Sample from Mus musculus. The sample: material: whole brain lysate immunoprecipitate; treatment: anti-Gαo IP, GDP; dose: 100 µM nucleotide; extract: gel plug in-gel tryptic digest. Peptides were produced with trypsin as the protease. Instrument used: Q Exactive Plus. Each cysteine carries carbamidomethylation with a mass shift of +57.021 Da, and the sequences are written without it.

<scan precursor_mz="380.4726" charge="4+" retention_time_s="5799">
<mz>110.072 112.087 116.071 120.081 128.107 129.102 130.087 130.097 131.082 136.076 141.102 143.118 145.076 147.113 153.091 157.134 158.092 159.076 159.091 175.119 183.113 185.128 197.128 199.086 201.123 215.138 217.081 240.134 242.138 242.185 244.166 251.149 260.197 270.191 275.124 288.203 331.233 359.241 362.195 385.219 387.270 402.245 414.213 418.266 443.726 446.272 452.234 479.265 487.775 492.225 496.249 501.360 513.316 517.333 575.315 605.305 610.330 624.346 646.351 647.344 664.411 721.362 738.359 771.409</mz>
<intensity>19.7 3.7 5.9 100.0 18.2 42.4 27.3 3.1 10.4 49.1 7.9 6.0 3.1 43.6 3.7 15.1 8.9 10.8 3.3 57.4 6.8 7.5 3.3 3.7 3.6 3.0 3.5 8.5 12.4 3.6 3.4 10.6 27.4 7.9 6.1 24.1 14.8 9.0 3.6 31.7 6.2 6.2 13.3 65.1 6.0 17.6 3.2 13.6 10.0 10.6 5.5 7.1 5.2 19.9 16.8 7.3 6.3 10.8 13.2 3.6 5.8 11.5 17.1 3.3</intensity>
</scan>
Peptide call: RLDKFNEVVSALK
Certainty: confident
Lower-ranked matches: n/a
Modified residues: none
Formula: C68H115N19O20
Protein: Unconventional myosin-VI (Myo6, Q64331)
Position in protein: 849-861
Order taken from the database: R1-L2, F5-E7
Ion assignments:
112.09: imm(R-NH3)
120.08: imm(F)
129.10: y(1)-H2O
130.09: y(1)-NH3
147.11: y(1)
201.12: y(4)-NH3++
242.19: y(2)-H2O
260.20: y(2)
270.19: b(2)
331.23: y(3)
385.22: b(3)
418.27: y(4)
443.73: b(7)-NH3++
452.23: b(7)++
513.32: b(4)
517.33: y(5)